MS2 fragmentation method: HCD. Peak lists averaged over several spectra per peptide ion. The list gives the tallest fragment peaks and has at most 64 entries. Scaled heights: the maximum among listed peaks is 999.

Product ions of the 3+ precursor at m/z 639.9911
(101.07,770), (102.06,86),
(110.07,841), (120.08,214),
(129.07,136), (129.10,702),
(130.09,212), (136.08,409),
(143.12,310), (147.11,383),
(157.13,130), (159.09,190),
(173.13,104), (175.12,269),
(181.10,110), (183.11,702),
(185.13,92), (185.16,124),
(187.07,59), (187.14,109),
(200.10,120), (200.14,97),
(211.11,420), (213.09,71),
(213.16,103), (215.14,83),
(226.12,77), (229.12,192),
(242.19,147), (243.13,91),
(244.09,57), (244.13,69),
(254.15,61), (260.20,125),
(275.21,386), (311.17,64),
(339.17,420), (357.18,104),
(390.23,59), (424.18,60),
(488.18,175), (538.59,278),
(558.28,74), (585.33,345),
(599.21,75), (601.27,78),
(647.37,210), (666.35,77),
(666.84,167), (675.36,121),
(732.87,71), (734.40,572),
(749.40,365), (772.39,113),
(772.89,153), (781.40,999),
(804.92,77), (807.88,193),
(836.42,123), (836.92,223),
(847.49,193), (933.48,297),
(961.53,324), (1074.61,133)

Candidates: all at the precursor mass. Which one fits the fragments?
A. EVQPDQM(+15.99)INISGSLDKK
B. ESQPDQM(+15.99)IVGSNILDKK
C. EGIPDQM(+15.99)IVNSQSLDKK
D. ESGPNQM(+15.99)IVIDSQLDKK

Choice A (EVQPDQM(+15.99)INISGSLDKK).

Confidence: 99%
Fragment ions: y1 +K 147.11; y2 +K 275.21; y3 +D 390.23; y6 +GSL 647.37; y7 +S 734.40; y8 +I 847.49; y9 +N 961.53; y10 +I 1074.61; y12(2+) +QM(+15.99) 675.36; y13(2+) +D 732.87; y14(2+) +P 781.40; b2 +EV 229.12; b3 +Q 357.18; y1-18 129.10; y1-17 130.09; y12-18(2+) 666.35; y12-17(2+) 666.84; y14-64(2+) 749.40; y14-18(2+) 772.39; y14-17(2+) 772.89; y15-18(2+) 836.42; y15-17(2+) 836.92; b2-18 211.11; b3-18 339.17; a1 102.06; int. PD 213.09; int. QP 226.12; int. DQ 244.09; int. DK 244.13; int. PDQM(+15.99) 488.18; int. PDQM(+15.99)I 601.27; imm. Q 101.07